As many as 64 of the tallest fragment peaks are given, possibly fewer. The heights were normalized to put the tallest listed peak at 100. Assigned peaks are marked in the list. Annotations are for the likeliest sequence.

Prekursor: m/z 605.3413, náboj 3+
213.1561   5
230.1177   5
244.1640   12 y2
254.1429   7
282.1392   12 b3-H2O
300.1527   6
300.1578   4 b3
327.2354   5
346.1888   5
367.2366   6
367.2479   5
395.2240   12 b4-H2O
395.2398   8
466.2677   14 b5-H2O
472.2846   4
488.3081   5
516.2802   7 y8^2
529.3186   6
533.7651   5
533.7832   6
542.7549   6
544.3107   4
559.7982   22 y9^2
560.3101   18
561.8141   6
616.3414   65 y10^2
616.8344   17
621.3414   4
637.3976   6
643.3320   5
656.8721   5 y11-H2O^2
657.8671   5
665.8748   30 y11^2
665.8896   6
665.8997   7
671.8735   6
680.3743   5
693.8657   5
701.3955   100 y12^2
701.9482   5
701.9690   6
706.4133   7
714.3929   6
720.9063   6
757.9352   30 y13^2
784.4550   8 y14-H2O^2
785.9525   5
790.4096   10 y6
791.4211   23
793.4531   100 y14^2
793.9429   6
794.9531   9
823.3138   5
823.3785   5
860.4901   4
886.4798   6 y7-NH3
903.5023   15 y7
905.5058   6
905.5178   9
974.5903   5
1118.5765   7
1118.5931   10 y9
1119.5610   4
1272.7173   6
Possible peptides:
1. EVALAVISQIFNREPK: 99%
PTMs: none | Chemical formula: C82H136N22O24 | Monoisotopic mass: 1813.0098 Da | Error: -4.2 ppm | Backbone bonds with an ion: 10 of 15 | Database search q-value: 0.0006 | Protein match: C2H2-type domain-containing protein (NEF87_004810, A0ABY6HYD7) | Location: 52-67 | Order not shown by the fragments: E1-V2, F11-E14, P15-K16

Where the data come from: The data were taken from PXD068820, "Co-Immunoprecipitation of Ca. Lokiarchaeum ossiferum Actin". Source organism: Candidatus Lokiarchaeum ossiferum. Conditions of this sample: material: formaldehyde-crosslinked cell lysate; treatment: anti-Lokiactin antibody pull-down; extract: immunoprecipitation, on-bead digest. Enzymatic digestion was performed using trypsin. Instrument of acquisition: timsTOF HT.